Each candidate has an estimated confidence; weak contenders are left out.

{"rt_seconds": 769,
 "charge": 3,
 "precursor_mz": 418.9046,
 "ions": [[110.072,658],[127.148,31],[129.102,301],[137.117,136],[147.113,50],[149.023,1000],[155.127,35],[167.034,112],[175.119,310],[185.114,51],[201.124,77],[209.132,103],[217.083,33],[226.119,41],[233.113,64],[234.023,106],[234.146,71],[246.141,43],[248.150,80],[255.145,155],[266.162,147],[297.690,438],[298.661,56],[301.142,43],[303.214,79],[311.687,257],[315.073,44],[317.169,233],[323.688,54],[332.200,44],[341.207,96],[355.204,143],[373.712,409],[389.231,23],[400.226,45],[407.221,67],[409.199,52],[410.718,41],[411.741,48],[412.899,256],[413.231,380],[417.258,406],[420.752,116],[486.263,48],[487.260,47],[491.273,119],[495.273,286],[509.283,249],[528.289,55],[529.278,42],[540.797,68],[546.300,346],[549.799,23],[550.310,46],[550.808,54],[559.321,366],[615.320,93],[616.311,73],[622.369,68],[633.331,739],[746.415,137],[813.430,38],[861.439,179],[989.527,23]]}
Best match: HKKDISQ(deam)NKR - 0.99
Modified residues: deamidation on Q7 | Molecular formula: C52H91N19O17 | Calculated mass: 1253.6840 Da | Error: +6.3 ppm | Intensity explained: 68% | Cleavages seen: 9 of 9 | Order not fixed by the main ion series: none
Fragment ions: 110.072 (immonium H), 175.119 (y1), 201.124 (int IS), 209.132 (y3^2), 217.083 (int SQ(deam)), 246.141 (b4-H2O^2), 248.150 (b2-H2O), 255.145 (b4^2), 266.162 (b2), 303.214 (y2), 311.687 (b5^2), 317.169 (y5^2), 355.204 (b6^2), 373.712 (y6^2), 400.226 (y3-NH3), 410.718 (b7-H2O^2), 412.899 (parent-H2O^3), 413.231 (parent-NH3^3), 417.258 (y3), 486.263 (y8-H2O^2), 491.273 (b4-H2O), 495.273 (y8^2), 509.283 (b4), 528.289 (y4-H2O), 529.278 (y4-NH3), 540.797 (b9^2), 546.300 (y4), 550.310 (y9-H2O^2), 550.808 (y9-NH3^2), 559.321 (y9^2), 615.320 (y5-H2O), 616.311 (y5-NH3), 622.369 (b5), 633.331 (y5), 746.415 (y6), 861.439 (y7)

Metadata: Sample species: Homo sapiens. Protease used: trypsin. How were the ions fragmented? By HCD.